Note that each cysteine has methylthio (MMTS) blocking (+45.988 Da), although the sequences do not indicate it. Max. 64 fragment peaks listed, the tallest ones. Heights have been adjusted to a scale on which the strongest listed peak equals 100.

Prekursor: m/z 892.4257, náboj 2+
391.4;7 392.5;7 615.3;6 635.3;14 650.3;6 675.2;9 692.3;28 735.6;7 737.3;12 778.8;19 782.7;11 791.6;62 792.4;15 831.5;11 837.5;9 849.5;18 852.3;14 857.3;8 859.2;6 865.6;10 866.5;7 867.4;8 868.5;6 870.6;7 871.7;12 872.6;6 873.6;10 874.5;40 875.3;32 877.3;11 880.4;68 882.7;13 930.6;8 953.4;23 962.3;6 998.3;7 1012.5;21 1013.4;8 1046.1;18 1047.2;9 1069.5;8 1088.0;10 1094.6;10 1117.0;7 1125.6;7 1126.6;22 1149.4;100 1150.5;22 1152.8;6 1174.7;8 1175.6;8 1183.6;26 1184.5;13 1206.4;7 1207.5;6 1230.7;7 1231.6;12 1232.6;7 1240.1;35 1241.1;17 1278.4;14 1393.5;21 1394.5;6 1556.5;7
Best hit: NLYDEPVTDSQFLSR (0.99)
Chemical formula: C78H118N20O28 | Precursor error: -3.1 ppm | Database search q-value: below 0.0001 | From protein: Large ribosomal subunit protein mL37 (BEMITA_LOCUS10727, A0A9P0G2R0) | Position in protein: 300-314 | Order not fixed by the main ion series: N1-L2, P6-V7, Q11-R15
Ion assignments:
- 635.3: b5
- 650.3: y5
- 737.3: y6
- 778.8: y13²⁺
- 831.5: b7
- 852.3: y7
- 953.4: y8
- 1149.4: y10
- 1150.5: y10 M+1
- 1278.4: y11
- 1393.5: y12
- 1394.5: y12 M+1
- 1556.5: y13

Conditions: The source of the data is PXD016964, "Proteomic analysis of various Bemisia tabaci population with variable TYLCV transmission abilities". The biological source of the sample is Bemisia tabaci. Sample conditions: material: whole adult insects; medium: cotton seedlings. Protease for the digest: trypsin. The instrument in this experiment was LTQ Orbitrap Velos. The fragment scans are low resolution (about ±0.5 m/z).